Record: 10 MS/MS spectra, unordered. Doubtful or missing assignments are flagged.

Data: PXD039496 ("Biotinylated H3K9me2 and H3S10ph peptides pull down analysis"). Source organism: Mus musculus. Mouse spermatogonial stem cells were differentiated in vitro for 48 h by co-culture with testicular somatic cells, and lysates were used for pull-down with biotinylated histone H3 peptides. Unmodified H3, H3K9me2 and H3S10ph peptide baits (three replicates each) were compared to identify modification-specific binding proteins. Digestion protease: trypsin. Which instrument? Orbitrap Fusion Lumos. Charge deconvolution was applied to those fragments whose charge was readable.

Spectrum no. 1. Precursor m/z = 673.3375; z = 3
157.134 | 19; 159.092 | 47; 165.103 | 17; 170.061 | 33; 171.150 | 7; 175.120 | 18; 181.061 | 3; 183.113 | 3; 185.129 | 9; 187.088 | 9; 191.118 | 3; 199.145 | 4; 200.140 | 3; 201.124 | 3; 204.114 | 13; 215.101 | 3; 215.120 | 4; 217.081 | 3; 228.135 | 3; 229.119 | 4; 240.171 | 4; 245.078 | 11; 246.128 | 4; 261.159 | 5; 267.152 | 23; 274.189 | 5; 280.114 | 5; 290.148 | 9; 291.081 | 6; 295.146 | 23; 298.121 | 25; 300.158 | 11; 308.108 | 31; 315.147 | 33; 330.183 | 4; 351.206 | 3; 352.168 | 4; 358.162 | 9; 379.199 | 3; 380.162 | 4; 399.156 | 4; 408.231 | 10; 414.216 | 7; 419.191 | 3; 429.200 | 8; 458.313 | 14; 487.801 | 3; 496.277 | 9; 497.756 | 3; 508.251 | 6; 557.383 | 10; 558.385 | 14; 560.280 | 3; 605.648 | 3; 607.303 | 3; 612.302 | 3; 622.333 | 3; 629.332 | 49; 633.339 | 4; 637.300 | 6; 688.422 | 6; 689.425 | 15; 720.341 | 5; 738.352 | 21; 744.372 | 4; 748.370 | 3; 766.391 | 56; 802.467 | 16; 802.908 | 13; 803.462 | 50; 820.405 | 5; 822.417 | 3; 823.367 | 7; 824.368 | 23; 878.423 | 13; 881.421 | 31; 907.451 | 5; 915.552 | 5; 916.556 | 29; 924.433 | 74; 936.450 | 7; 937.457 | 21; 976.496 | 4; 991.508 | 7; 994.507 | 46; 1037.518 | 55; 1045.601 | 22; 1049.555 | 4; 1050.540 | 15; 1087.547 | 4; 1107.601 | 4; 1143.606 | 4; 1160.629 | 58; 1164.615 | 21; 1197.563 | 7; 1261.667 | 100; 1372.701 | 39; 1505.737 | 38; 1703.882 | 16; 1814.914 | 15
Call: WQVVDT[Formyl]PGILDHPLEDR (0.90)
Modifications: formylation on T6 | Elemental formula: C90H136N24O29 | Explained intensity: 44% | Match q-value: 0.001
Assignments: Imm-W (159.092), int VV-CO (171.150), y1 (175.120), int VV (199.145), int QV-CO (200.140), int LD-CO (201.124), int QV (228.135), int LD (229.119), int DT[Formyl] (245.078), y2 (290.148), b2-NH3 (298.121), b2 (315.147), int LED (358.162), int DT[Formyl]PG (399.156), b3 (414.216), y3 (419.191), y8++ (497.756), y5-NH3 (612.302), y11-H2O++ (622.333), y5 (629.332), int PGILDH (633.339), y13-H2O++ (744.372), y6-H2O (748.370), y6 (766.391), y14++ (802.908), y7 (881.421), y8-H2O (976.496), y8 (994.507), y9 (1107.601), y10 (1164.615), y11 (1261.667), y12-H2O (1372.701), y13 (1505.737), y15 (1703.882), y16-NH3 (1814.914)

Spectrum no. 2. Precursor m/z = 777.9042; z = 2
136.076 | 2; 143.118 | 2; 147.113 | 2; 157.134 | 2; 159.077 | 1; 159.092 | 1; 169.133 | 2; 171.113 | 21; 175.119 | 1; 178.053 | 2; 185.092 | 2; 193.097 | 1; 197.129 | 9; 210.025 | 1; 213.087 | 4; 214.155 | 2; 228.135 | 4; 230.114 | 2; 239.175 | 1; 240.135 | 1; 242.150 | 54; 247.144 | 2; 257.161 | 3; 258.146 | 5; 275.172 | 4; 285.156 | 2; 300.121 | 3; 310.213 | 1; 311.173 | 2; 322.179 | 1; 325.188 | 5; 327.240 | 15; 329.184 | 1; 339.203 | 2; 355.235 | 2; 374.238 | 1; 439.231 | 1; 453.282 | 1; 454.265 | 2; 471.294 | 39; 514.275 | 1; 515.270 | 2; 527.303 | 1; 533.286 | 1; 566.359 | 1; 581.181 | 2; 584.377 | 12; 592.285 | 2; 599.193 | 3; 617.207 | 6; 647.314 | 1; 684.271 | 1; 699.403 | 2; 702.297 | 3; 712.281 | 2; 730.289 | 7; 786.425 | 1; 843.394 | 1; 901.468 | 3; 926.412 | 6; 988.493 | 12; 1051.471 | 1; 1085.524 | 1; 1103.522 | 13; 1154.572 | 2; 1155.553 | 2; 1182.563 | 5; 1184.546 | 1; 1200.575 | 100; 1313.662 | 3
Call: LGALPDSS[Formyl]SDLPVQK (0.70) / LGALPDSSS[Formyl]DLPVQK (0.15) / LGALPDS[Formyl]SSDLPVQK (0.05)
Assignments under the best match: a2 (143.118), y1 (147.113), int PV-CO (169.133), b2 (171.113), int PD-CO (185.092), int PV (197.129), int PD (213.087), a3 (214.155), int VQ (228.135), b3 (242.150), y2-H2O (257.161), y2-NH3 (258.146), y2 (275.172), int PDS (300.121), int LPV (310.213), int PVQ (325.188), a4 (327.240), int GALP (339.203), b4 (355.235), y3 (374.238), y4-H2O (453.282), y4-NH3 (454.265), y4 (471.294), y5 (584.377), y11-NH3++ (592.285), int PDSS[Formyl]SD (617.207), y6 (699.403), y8 (901.468), y9 (988.493), y10 (1103.522), y11-H2O (1182.563), y11 (1200.575), y12 (1313.662)

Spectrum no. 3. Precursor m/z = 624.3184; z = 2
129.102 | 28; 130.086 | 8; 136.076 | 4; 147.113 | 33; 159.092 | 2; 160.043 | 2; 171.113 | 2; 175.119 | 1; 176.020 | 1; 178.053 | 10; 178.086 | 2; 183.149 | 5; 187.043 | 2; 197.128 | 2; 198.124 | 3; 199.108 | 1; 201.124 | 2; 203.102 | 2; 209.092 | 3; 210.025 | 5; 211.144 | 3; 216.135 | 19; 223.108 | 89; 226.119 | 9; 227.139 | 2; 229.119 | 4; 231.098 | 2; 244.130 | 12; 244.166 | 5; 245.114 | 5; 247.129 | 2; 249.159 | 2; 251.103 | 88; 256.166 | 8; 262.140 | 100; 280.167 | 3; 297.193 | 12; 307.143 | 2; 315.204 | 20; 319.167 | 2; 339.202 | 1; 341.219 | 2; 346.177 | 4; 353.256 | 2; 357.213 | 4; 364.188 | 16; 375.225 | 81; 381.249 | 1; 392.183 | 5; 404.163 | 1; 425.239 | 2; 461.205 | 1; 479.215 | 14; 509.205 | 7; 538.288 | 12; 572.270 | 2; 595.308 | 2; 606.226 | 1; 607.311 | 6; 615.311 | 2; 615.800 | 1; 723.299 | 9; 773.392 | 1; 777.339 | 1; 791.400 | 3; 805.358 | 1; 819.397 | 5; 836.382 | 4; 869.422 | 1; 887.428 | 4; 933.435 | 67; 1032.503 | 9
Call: SKVPLVDSS[Formyl]C[Carbamidomethyl]K (0.60) / SKVPLVDS[Formyl]SC[Carbamidomethyl]K (0.30)
Assignments under the best match: y1-H2O (129.102), y1-NH3 (130.086), y1 (147.113), b2-H2O (198.124), b2-NH3 (199.108), b2 (216.135), b3-H2O (297.193), y2 (307.143), b3 (315.204), y3-H2O (404.163), int PLVD (425.239), y4 (509.205), parent-H2O++ (615.311), parent-NH3++ (615.800), y6 (723.299), y7 (836.382), y8 (933.435), y9 (1032.503)

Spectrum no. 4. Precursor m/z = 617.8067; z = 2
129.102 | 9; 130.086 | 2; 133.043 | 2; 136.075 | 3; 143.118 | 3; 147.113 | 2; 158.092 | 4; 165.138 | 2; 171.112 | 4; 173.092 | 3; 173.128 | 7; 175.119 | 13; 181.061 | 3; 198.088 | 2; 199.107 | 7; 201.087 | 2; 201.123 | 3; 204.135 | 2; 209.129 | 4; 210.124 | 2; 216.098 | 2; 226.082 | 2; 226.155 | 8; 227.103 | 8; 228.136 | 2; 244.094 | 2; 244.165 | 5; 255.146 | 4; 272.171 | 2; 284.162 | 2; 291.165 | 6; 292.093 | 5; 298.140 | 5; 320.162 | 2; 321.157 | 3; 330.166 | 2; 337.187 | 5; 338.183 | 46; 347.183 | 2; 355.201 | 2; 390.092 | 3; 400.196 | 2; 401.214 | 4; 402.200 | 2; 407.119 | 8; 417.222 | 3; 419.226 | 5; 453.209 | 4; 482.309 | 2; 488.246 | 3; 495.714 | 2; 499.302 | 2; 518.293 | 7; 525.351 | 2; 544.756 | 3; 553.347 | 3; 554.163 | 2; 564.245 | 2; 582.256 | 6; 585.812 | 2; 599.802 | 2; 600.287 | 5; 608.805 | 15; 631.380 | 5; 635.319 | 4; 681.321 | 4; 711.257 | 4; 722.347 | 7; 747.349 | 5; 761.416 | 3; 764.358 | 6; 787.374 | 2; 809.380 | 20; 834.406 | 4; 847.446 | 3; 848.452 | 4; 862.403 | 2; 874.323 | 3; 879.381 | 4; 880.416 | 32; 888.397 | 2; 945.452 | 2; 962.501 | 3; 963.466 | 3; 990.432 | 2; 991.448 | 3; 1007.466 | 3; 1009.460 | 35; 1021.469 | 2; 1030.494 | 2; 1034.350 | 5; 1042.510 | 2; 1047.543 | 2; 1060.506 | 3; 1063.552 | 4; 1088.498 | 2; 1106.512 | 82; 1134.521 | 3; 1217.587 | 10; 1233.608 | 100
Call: KPEASSFST[Formyl]PR (0.90)
Modifications: formylation on T9 | Elemental formula: C53H83N15O19 | Explained intensity: 40% | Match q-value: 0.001
Assignments: y1-NH3 (158.092), y1 (175.119), b2-NH3 (209.129), b2 (226.155), y2-NH3 (255.146), y2 (272.171), int PEA (298.140), b3-H2O (337.187), b3 (355.201), y3 (401.214), y4 (488.246), y10-H2O++ (544.756), parent-H2O++ (608.805), y5 (635.319), y6 (722.347), y7 (809.380), b8 (834.406), y8-H2O (862.403), y8 (880.416), y9-H2O (991.448), y9 (1009.460), b10 (1060.506), y10-H2O (1088.498), y10 (1106.512)

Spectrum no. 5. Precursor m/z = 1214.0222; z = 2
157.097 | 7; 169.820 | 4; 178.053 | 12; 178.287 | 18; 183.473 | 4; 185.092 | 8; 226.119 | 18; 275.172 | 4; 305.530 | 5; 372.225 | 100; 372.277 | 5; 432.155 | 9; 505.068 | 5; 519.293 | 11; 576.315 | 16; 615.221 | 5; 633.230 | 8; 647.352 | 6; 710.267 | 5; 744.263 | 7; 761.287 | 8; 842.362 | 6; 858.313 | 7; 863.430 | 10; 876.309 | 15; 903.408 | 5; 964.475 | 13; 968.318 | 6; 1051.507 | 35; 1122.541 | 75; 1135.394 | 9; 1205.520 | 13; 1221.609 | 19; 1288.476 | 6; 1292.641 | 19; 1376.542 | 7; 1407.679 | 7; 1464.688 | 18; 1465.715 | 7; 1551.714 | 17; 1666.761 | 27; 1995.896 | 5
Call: SPSC[Carbamidomethyl]SNQDSGDAVASTS[Formyl]TAGFPQK (0.45) / SPSC[Carbamidomethyl]SNQDSGDAVASTST[Formyl]AGFPQK (0.40) / another sequence or form (0.15)
Assignments under the best match: a2 (157.097), b2 (185.092), int PQ (226.119), y2 (275.172), y3 (372.225), b4 (432.155), y4 (519.293), y5 (576.315), b6-H2O (615.221), b6 (633.230), y6 (647.352), b7-NH3 (744.263), b7 (761.287), b8-H2O (858.313), y8 (863.430), b8 (876.309), y9 (964.475), y10 (1051.507), y11 (1122.541), b11 (1135.394), parent-NH3++ (1205.520), y12 (1221.609), b13-NH3 (1288.476), y13 (1292.641), b14 (1376.542), y14 (1407.679), y15 (1464.688), y16 (1551.714), y17 (1666.761), y20 (1995.896)

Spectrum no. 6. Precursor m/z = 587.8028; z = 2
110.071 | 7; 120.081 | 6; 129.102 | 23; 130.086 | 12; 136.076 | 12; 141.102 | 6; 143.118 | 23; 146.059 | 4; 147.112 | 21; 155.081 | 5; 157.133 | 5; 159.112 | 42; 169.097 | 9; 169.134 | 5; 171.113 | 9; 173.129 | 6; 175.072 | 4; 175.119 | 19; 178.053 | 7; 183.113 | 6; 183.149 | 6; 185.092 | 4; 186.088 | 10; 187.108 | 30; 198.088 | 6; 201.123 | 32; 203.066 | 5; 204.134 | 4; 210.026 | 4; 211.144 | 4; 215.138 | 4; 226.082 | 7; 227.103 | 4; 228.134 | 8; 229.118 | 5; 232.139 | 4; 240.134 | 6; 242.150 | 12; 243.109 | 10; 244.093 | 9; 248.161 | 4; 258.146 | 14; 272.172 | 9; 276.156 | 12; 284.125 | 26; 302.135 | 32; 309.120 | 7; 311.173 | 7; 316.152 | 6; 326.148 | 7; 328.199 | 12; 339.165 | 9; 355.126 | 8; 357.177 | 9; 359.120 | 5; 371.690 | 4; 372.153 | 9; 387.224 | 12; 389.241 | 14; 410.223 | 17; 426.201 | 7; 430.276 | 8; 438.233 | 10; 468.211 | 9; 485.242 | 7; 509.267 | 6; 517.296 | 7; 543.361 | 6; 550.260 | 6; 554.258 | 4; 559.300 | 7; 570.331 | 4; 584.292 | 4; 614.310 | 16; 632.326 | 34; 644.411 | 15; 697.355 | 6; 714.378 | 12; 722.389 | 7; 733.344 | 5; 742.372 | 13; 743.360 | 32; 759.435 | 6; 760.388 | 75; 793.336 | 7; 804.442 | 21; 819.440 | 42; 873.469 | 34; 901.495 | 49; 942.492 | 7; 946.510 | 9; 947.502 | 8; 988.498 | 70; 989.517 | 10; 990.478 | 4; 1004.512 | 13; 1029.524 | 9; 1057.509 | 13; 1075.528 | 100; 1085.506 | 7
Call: VSDIQS[Formyl]QLEK (0.90)
Modifications: formylation on S6 | Elemental formula: C49H83N13O20 | Explained intensity: 54% | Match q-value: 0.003
Assignments: y1-H2O (129.102), y1-NH3 (130.086), y1 (147.112), a2 (159.112), b2-H2O (169.097), int SD-CO (175.072), b2 (187.108), int DI-CO (201.123), int SD (203.066), int QS[Formyl]-H2O (226.082), int DI (229.118), int IQ (242.150), int QS[Formyl] (244.093), y2-H2O (258.146), y2 (276.156), b3-H2O (284.125), b3 (302.135), int SDI (316.152), int DIQ (357.177), y6-H2O++ (371.690), int QS[Formyl]Q (372.153), y3 (389.241), y4 (517.296), y5-H2O (614.310), y5 (632.326), y6-H2O (742.372), y6-NH3 (743.360), y6 (760.388), y7 (873.469), y8 (988.498), y9-H2O (1057.509), y9 (1075.528)

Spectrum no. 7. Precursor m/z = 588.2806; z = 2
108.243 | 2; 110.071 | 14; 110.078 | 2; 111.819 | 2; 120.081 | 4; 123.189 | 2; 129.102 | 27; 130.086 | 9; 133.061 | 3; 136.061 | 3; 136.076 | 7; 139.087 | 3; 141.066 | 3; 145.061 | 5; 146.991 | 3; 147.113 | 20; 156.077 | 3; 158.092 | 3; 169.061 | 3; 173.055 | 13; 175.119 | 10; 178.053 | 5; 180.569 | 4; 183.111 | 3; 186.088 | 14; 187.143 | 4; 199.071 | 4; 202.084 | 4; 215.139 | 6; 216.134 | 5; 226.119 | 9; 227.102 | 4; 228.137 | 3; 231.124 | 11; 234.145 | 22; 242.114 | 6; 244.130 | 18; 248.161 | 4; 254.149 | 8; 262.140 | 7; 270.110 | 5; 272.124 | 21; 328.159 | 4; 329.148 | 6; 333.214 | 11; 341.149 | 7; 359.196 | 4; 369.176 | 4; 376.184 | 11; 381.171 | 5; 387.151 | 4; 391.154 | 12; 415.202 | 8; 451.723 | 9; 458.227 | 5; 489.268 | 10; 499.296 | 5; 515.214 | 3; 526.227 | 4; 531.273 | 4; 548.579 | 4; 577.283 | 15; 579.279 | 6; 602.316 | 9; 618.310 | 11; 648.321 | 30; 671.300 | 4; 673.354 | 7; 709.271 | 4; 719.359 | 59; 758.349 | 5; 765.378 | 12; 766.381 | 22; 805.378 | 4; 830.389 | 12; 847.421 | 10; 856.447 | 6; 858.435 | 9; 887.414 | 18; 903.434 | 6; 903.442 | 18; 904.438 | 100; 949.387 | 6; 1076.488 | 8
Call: DGVGQAAS[Formyl]EVSK (0.85) / another sequence or form (0.15)
Modifications: formylation on S8 | Elemental formula: C47H78N14O21 | Explained intensity: 54% | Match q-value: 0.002
Assignments: y1-H2O (129.102), y1-NH3 (130.086), a2 (145.061), y1 (147.113), int GQ-CO (158.092), b2 (173.055), int GQ (186.088), y2-H2O (216.134), y2 (234.145), a3 (244.130), b3 (272.124), int GQAA (328.159), b4 (329.148), y3 (333.214), int AAS[Formyl]E (387.151), y8-H2O++ (415.202), y5 (577.283), parent-H2O++ (579.279), y6 (648.321), y7 (719.359), y8-NH3 (830.389), y8 (847.421), y9-NH3 (887.414), y9 (904.438)

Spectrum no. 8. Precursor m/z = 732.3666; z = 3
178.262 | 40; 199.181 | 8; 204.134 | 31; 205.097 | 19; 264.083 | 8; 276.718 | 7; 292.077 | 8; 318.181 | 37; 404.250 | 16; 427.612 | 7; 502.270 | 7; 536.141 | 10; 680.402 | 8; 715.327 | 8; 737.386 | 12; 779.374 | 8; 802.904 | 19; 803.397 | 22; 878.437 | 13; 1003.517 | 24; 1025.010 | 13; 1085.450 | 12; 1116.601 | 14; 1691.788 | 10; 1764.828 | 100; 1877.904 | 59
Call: FGIIC[Carbamidomethyl]MEDLIH[Carbamidomethyl]EIYTVGK (0.55) / FGIIC[Carbamidomethyl]MEDLIHE[Carbamidomethyl]IYTVGK (0.20) / another sequence or form (0.25)
Assignments under the best match: y2 (204.134), b2 (205.097), int C[Carbamidomethyl]M-CO (264.083), int C[Carbamidomethyl]M (292.077), b3 (318.181), y4 (404.250), y8++ (502.270), y6 (680.402), y12++ (737.386), y13++ (802.904), y8 (1003.517), b17++ (1025.010), y9 (1116.601), y14 (1764.828), y15 (1877.904)

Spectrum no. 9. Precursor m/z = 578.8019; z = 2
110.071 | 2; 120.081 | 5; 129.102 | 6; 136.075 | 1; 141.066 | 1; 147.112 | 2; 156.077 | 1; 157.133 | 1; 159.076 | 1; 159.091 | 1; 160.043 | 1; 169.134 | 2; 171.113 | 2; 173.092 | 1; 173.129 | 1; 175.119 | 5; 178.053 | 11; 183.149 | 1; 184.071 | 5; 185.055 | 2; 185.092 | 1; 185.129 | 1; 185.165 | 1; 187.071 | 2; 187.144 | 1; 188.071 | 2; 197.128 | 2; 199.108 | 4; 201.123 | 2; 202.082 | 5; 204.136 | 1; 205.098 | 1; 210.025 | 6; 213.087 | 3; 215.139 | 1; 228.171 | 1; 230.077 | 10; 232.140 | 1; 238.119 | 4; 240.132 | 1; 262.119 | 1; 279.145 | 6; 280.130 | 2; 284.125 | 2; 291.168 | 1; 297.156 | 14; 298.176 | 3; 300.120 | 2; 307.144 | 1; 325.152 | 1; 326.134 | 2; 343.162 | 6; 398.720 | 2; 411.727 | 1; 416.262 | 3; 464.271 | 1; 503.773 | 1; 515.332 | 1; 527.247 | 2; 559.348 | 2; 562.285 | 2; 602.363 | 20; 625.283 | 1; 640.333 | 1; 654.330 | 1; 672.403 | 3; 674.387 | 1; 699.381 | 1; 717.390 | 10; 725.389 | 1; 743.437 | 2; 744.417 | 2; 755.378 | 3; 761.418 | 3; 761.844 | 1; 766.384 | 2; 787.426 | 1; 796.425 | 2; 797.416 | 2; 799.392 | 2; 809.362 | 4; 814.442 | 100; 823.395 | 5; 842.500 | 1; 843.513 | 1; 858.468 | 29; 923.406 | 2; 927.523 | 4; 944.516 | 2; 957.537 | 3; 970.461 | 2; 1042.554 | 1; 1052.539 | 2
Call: NS[Formyl]LPDSVQIR (0.85) / another sequence or form (0.15)
Modifications: formylation on S2 | Elemental formula: C48H81N15O18 | Explained intensity: 49% | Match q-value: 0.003
Assignments: y1 (175.119), int PD-CO (185.092), a2 (202.082), int PD (213.087), b2 (230.077), int PDS (300.120), b3-H2O (325.152), b3-NH3 (326.134), b3 (343.162), y7-H2O++ (398.720), y3 (416.262), y8++ (464.271), y4 (515.332), int PDSVQ (527.247), y5 (602.363), int PDSVQI (640.333), y6-H2O (699.381), y6 (717.390), y7-H2O (796.425), y7-NH3 (797.416), y7 (814.442), y8 (927.523), y9 (1042.554)

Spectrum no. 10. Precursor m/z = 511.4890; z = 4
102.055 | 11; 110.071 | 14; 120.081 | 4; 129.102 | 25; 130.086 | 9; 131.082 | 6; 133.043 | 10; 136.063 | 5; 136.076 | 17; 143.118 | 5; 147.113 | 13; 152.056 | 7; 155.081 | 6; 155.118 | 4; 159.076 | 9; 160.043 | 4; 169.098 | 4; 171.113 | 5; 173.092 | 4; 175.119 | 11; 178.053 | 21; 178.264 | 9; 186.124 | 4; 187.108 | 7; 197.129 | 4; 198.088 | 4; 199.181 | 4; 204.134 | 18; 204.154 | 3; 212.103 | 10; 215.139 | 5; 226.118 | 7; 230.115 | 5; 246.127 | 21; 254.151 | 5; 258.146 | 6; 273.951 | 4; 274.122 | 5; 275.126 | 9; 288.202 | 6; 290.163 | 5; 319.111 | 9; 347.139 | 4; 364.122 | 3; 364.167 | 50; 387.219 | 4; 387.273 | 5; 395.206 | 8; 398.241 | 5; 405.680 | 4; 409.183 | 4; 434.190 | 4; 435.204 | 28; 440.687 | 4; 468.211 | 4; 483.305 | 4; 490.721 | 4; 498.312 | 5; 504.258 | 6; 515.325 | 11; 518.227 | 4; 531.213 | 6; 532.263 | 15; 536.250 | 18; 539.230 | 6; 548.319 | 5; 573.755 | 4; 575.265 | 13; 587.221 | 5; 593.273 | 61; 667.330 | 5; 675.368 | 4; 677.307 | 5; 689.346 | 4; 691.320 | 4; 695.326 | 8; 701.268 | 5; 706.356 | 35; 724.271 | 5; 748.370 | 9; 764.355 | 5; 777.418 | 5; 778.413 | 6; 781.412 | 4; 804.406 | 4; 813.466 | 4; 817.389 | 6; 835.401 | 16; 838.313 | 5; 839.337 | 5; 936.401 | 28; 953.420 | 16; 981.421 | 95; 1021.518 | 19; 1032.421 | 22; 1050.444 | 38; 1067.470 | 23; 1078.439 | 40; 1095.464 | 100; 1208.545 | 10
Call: TGVHHYS[Formyl]GNNIELGTAC[Carbamidomethyl]GK (0.85) / another sequence or form (0.15)
Modifications: formylation on S7 and carbamidomethylation on C17 | Elemental formula: C85H131N27O30S | Explained intensity: 65% | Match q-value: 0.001
Assignments: Imm-E (102.055), Imm-H (110.071), y1-H2O (129.102), y1-NH3 (130.086), a2 (131.082), Imm-C(cam) (133.043), Imm-Y (136.076), int LG-CO (143.118), y1 (147.113), int TA-H2O (155.081), b2 (159.076), int LG (171.113), int TA (173.092), y2-H2O (186.124), y2-NH3 (187.108), y2 (204.134), int GTA-H2O (212.103), int GTA (230.115), b3 (258.146), int HH (275.126), y3-NH3 (347.139), y3 (364.167), b4 (395.206), b7++ (405.680), b8++ (434.190), y4 (435.204), b5 (532.263), y5 (536.250), b10-H2O++ (539.230), y6-H2O (575.265), y6 (593.273), a6 (667.330), b6-H2O (677.307), b6 (695.326), y7 (706.356), y8-H2O (817.389), y8 (835.401), a9 (953.420), b9 (981.421), a10 (1067.470), b10-NH3 (1078.439), b10 (1095.464), b11 (1208.545)